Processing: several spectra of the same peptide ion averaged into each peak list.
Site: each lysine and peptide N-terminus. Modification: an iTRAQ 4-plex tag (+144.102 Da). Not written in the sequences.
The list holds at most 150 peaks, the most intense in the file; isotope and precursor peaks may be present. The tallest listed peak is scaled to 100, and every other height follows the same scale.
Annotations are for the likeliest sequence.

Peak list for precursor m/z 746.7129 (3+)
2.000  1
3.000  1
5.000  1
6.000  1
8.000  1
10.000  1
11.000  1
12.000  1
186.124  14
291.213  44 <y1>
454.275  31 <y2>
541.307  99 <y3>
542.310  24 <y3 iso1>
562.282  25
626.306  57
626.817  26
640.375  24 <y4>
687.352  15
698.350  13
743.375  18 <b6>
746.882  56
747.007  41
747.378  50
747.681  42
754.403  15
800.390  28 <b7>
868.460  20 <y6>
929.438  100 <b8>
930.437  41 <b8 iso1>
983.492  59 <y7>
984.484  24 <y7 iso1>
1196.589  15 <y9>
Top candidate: NVNDVGGEINVDNNVSYK
P(correct): 99%
Theoretical neutral mass: 2237.1168 Da
Matched intensity: 60%
Order not shown by the fragments: N1-G6, N10-V11

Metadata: Organism of origin: Plasmodium falciparum. How were the ions fragmented? By HCD.